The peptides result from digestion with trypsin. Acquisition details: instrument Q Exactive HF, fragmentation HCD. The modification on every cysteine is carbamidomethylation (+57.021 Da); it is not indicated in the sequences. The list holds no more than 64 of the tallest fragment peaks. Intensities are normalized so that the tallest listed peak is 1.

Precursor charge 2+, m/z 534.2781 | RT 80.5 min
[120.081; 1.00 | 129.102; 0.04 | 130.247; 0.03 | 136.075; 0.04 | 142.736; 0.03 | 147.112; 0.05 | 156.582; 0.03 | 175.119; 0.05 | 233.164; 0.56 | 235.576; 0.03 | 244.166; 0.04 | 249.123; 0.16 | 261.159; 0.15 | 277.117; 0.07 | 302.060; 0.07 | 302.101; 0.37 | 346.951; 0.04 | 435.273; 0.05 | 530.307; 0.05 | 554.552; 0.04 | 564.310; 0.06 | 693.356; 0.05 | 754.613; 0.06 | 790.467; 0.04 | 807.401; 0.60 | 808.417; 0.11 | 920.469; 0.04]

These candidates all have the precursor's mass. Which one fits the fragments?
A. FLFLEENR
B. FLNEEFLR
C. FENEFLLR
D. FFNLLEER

Final answer: B, FLNEEFLR.

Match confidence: near certain
What each peak is:
ion	m/z
immonium F	120.081
y1	175.119
a2	233.164
int. EF-CO	249.123
b2	261.159
int. EF	277.117
y3	435.273
y4	564.310
y5	693.356
y6	807.401
y7	920.469